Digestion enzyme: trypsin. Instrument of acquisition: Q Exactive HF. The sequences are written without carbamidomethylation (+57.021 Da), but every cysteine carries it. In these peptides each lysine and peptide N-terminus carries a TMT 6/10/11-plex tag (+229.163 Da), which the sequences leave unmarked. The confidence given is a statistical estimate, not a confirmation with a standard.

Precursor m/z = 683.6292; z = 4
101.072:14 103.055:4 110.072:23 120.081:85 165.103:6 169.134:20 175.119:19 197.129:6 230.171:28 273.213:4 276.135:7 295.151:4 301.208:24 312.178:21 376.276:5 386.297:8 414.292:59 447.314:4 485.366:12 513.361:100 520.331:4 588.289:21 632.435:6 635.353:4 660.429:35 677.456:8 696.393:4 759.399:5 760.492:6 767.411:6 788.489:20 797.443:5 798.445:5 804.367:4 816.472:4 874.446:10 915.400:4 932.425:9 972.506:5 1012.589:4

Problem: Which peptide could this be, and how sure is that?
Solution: ALVFQPVTELKDQTDFEHR
Reliability: 0.99

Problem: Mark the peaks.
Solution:
101.07: immonium Q
110.07: immonium H
120.08: immonium F
169.13: internal PV-CO
175.12: y1
197.13: internal PV
230.17: intact tag
273.21: a1
276.14: internal FQ
295.15: y2-NH3
301.21: b1
312.18: y2
386.30: a2
414.29: b2
485.37: a3
513.36: b3
588.29: y4
632.44: a4
660.43: b4
759.40: y10^2
760.49: a5
788.49: b5
804.37: y6
874.45: y12^2
915.40: y7-NH3
932.43: y7
972.51: y14^2
Apparently also in the isolation window: TAFFTISGVSTADSGK/3 at m/z 683.05, with y1 376.28, y3 520.33, y4 635.35, b4 696.39, b5 797.44